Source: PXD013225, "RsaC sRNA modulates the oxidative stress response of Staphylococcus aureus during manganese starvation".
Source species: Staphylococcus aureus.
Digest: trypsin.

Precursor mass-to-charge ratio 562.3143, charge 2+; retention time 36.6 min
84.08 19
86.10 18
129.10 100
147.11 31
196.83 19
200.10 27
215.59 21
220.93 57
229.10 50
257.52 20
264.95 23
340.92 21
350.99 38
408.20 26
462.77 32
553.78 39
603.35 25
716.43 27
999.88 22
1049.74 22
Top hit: AQAHIEAGAKK
Probability: 90%
Also possible: none found
Modified residues: none | Chemical formula: C48H82N16O15 | Calculated monoisotopic mass: 1122.6146 Da | Precursor mass error: -0.5 ppm | Matched intensity: 48% | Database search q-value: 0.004 | Order not shown by the fragments: A1-Q2, A3-H4, E6-K10
Marked peaks: 147.11 is y1 | 603.35 is y6 | 716.43 is y7 | 462.77 is y9(2+) | 200.10 is b2 | 408.20 is b4 | 129.10 is y1-H2O | 84.08 is imm. K-NH3 | 86.10 is imm. L/I